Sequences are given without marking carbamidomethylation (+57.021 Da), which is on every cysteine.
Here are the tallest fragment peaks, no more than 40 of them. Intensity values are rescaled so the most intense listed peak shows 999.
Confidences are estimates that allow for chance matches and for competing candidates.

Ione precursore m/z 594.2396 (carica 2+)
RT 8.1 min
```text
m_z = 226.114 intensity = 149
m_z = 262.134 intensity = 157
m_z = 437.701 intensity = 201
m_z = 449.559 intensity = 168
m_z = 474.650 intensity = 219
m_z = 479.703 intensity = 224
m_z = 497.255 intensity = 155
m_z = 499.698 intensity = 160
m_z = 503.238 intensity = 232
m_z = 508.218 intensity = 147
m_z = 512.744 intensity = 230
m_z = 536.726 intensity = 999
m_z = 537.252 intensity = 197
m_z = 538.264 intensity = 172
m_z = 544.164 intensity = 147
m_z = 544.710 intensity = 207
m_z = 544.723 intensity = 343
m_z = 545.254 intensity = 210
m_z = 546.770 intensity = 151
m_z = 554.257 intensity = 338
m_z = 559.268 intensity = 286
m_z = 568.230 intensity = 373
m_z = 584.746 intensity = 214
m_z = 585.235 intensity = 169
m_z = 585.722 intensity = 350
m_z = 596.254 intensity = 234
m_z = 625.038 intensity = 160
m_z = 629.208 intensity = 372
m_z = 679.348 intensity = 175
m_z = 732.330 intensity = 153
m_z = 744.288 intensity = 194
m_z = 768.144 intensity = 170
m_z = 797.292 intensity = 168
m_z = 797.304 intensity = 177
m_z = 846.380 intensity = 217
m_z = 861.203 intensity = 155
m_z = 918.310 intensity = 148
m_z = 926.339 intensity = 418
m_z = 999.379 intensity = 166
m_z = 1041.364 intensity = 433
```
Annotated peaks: 479.703 = y7++, 499.698 = y8-NH3++, 508.218 = y8++, 536.726 = y9++, 545.254 = prec-H3PO4++, 559.268 = y5, 568.230 = int Y[+79.9663]RPA, 585.235 = prec-H2O++, 585.722 = prec-NH3++, 629.208 = b5, 797.292 = b7, 926.339 = b8, 1041.364 = b9
Top candidate: DGGY[+79.9663]RPAEDK
Estimated confidence: 99%
Modified residues: phosphorylation on Y4 | Formula: C46H71N14O21P | Theoretical neutral mass: 1186.4656 Da | Error: -0.8 ppm | Explained intensity: 45% | Taxon: Homo sapiens | Residues the ladder does not order: Y4-R5, P6-A7

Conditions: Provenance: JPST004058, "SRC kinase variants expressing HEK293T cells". The sample analysed here came from Homo sapiens. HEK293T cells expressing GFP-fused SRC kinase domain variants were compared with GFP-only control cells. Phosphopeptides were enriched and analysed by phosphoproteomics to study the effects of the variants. Sample conditions: strain: HEK293T; material: cell lysate; extract: TiO2 phosphopeptide enrichment. Enzymatic digestion was performed using trypsin.